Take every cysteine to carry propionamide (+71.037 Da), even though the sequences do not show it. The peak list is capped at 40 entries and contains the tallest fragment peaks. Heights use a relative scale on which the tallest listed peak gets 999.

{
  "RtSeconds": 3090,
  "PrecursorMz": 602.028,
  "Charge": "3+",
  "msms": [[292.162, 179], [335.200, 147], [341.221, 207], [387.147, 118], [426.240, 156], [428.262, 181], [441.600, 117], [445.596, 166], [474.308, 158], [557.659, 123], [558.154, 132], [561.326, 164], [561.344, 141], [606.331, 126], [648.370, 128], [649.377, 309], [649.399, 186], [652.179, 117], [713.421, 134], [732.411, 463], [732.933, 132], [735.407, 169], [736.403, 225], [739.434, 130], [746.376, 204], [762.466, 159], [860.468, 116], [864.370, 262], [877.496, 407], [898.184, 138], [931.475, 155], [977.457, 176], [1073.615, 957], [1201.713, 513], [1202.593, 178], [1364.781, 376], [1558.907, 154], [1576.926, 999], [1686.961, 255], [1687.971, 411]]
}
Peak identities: 649.40 is y6; 762.47 is y7; 877.50 is y8; 1073.62 is y10; 1201.71 is y11; 1364.78 is y12; 1576.93 is y14; 341.22 is b3; 860.47 is y8-NH3; 1558.91 is y14-H2O; 1686.96 is y15-H2O; 1687.97 is y15-NH3; 713.42 is b6-H2O
Candidate: VQIVYKPVDLSKVTSK
How sure: 99%
Molecular formula: C83H142N20O24; Intensity explained: 51%; Protein: Microtubule-associated protein tau (MAPT, P10636); Residues: 623-638; Neutral mass: 1803.062 Da; Stretches of unproven order: V1-Q2, P7-V8, S11-K16

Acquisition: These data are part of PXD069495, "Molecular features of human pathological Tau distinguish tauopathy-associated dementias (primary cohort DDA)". Source species: Homo sapiens. Conditions of this sample: material: cerebral cortex; clinical group: chronic traumatic encephalopathy; extract: sarkosyl-insoluble fraction. The digestion used trypsin. Recorded on timsTOF Pro.